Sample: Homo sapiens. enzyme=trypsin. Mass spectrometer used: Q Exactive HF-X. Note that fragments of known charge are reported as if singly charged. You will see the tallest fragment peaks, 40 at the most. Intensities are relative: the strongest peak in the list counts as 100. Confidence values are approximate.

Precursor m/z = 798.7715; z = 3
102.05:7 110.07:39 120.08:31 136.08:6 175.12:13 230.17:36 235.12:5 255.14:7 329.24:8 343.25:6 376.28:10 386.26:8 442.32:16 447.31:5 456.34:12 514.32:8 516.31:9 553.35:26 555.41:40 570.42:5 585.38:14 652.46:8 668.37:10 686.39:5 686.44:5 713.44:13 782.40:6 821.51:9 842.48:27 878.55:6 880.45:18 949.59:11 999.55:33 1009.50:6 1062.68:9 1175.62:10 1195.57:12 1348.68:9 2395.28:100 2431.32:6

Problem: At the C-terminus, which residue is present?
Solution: R (arginine).

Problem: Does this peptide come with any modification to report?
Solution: Yes, a TMT 6/10/11-plex tag on the N-terminus.

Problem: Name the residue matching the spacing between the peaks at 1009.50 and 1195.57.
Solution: Observed 186.07, residue mass 186.08, matched to tryptophan (W).

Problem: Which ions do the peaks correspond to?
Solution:
mz,ion
555.41,b3
110.07,Imm-H
230.17,whole tag
553.35,y5
880.45,y8
442.32,b2
175.12,y1
1195.57,y10
949.59,b7
668.37,y6
1062.68,b8
329.24,b1
652.46,b4
255.14,y2-NH3
102.05,Imm-E
878.55,b6
1009.50,y9

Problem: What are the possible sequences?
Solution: [+229.1629]-VLLPPEALHWEPDDAPIPR [99%]

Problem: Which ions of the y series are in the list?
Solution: y1, y5, y6, y8, y9 and y10.

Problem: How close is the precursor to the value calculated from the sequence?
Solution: Calc. m/z 798.7722, error -0.8 ppm.

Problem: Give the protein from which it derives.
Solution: Stabilin-1 (STAB1, Q9NY15), residues 1707 to 1725.